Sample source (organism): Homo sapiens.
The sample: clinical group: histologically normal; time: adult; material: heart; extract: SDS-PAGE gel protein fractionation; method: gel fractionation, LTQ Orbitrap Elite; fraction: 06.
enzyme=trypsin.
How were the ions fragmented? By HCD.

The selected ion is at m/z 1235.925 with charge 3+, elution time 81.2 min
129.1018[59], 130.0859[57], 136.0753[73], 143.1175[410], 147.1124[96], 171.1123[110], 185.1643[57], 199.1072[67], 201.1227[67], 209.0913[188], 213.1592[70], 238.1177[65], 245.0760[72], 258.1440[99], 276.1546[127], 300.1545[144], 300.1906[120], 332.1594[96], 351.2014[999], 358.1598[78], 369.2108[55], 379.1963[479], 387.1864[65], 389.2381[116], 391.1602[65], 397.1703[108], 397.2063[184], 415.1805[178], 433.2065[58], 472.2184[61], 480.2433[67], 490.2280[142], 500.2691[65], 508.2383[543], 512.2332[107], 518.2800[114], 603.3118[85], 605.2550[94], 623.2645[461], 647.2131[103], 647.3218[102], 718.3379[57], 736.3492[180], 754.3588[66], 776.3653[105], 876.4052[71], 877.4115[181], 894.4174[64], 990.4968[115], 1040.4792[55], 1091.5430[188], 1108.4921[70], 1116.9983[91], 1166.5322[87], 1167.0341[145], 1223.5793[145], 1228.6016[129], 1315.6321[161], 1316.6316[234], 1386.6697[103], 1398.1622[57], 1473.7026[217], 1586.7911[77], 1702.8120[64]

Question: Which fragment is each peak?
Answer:
y_1 +K 147.1124
y_2 +E 276.1546
y_3 +L 389.2381
y_4 +E 518.2800
y_5 +E 647.3218
y_6 +E 776.3653
y_7 +T 877.4115
y_8 +L 990.4968
y_9 +T 1091.5430
y_10 +H 1228.6016
y_11 +S 1315.6321
y_12 +A 1386.6697
y_13 +S 1473.7026
y_14 +I 1586.7911
y_20²⁺ 1116.9983
y_21²⁺ +V 1166.5322
b_4 397.2063
b_7 +EDL 754.3588
y_1-H2O 129.1018
y_1-NH3 130.0859
y_2-H2O 258.1440
y_4-H2O 500.2691
y_20-NH3²⁺ 1108.4921
y_31-H2O²⁺ 1702.8120
b_2-H2O 209.0913
b_4-H2O 379.1963
b_5-H2O 508.2383
b_6-H2O 623.2645
b_7-H2O 736.3492
b_9-H2O 894.4174
a_2 199.1072
a_4 369.2108
internal GL-CO 143.1175
internal GL 171.1123
internal VI-CO 185.1643
internal VT 201.1227
internal VI 213.1592
internal ED 245.0760
internal GLE 300.1545
internal SVI 300.1906
internal LED 358.1598
internal DLGT 387.1864
internal GLED 415.1805
internal PGLED 512.2332
imm. Y 136.0753
y_21²⁺ isotope 1167.0341
y_11 isotope 1316.6316

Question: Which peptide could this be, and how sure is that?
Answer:
1. EPGLEDLGTYSVIVTDADEDISASHTLTEEELEK 99%

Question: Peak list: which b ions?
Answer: b4 and b7.

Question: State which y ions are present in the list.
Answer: y1, y2, y3, y4, y5, y6, y7, y8, y9, y10, y11, y12, y13, y14, y20 and y21.

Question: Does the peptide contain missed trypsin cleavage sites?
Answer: No missed sites.